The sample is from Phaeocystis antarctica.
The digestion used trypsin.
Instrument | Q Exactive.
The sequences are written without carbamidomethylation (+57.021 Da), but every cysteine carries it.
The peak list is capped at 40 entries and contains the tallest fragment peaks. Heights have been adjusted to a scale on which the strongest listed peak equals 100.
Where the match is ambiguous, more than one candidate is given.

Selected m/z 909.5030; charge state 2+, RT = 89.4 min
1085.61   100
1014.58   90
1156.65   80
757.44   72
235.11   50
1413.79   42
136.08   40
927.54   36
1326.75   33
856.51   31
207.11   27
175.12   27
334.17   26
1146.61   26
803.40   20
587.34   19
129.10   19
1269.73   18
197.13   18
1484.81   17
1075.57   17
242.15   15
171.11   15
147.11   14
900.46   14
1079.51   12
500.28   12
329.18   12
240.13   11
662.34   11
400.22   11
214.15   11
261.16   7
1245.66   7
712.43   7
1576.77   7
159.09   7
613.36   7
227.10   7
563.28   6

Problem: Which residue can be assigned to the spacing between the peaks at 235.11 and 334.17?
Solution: The match is valine (V): gap 99.06, residue mass 99.07.

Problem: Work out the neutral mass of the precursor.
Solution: The value is 1816.991 Da, the product of (m/z − 1.00728) and 2.

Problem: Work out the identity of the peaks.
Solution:
175.12,y1
757.44,y7
856.51,y8
927.54,y9
1014.58,y10
1085.61,y11
1156.65,y12
1269.73,y13
1326.75,y14
1413.79,y15
1484.81,y16
235.11,b2
334.17,b3
662.34,b7
207.11,a2
171.11,AV internal
197.13,VP internal
242.15,AVA internal
329.18,AVAS internal
136.08,imm(Y)

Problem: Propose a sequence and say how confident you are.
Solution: YAVASGLAASAVPALVMAR [99%]

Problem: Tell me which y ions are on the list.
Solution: y1, y7, y8, y9, y10, y11, y12, y13, y14, y15 and y16.

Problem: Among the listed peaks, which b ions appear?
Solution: b2, b3 and b7.

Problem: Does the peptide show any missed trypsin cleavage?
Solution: Missed cleavages: none.